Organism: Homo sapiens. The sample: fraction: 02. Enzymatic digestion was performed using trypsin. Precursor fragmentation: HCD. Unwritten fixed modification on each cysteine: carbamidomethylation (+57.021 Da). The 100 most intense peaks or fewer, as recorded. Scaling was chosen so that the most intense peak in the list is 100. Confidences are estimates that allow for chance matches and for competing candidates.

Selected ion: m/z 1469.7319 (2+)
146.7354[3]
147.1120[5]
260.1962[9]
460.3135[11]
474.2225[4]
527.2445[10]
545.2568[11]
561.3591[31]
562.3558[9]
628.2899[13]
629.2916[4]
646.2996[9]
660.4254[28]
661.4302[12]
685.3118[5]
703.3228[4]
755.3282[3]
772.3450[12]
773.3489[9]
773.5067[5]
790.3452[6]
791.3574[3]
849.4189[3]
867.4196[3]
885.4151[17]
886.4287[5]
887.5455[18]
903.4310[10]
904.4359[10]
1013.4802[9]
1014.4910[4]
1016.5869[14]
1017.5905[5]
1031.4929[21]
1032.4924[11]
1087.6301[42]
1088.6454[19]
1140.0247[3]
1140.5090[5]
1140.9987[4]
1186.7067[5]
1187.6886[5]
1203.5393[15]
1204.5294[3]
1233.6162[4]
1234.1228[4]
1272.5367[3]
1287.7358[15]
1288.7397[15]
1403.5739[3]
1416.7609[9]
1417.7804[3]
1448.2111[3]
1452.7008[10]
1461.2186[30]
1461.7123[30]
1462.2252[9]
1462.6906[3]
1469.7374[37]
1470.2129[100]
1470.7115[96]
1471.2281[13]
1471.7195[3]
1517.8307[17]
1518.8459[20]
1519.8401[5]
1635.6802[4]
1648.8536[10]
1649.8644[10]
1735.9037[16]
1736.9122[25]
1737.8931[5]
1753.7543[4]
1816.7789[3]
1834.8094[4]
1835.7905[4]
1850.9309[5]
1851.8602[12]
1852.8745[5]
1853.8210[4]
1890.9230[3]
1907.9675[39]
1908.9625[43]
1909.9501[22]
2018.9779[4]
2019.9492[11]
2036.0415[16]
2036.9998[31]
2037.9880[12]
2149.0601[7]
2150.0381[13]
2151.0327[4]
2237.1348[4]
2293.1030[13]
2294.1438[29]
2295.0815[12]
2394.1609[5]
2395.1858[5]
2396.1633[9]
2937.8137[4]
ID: LGTSDATGSLQGDSMTETVAENIVTSILK
ID confidence: 0.99
Modifications: none; Chemical formula: C122H208N32O49S; Mass error: +0.1 ppm; Explained intensity: 60%; Species: Homo sapiens
Peak annotations: y1 = 147.1120, y2 = 260.1962, y4 = 460.3135, b5 = 474.2225, b6-H2O = 527.2445, b6 = 545.2568, y5 = 561.3591, b7-H2O = 628.2899, b7-H2O isotope = 629.2916, b7 = 646.2996, y6 = 660.4254, y6 isotope = 661.4302, b8-H2O = 685.3118, b8 = 703.3228, b9-H2O = 772.3450, b9-H2O isotope = 773.3489, y7 = 773.5067, b9 = 790.3452, b10-H2O = 885.4151, y8 = 887.5455, b10 = 903.4310, b10 isotope = 904.4359, b11-H2O = 1013.4802, b11-H2O isotope = 1014.4910, y9 = 1016.5869, y9 isotope = 1017.5905, b11 = 1031.4929, b11 isotope = 1032.4924, y10 = 1087.6301, y11 = 1186.7067, b13 = 1203.5393, y12 = 1287.7358, y12 isotope = 1288.7397, y13 = 1416.7609, parent-NH3++ = 1461.2186, parent-NH3++ isotope = 1461.7123, parent-NH3++ 2nd isotope = 1462.2252, y14 = 1517.8307, y14 isotope = 1518.8459, y14 2nd isotope = 1519.8401, y15 = 1648.8536, y15 isotope = 1649.8644, y16 = 1735.9037, y16 isotope = 1736.9122, b19-NH3 = 1834.8094, y17 = 1850.9309, b19 = 1851.8602, b19 isotope = 1852.8745, y18-NH3 = 1890.9230, y18 = 1907.9675, y18 isotope = 1908.9625, y18 2nd isotope = 1909.9501, y19-NH3 = 2018.9779, y19 = 2036.0415, y20 = 2149.0601, y22 = 2293.1030, y23 = 2394.1609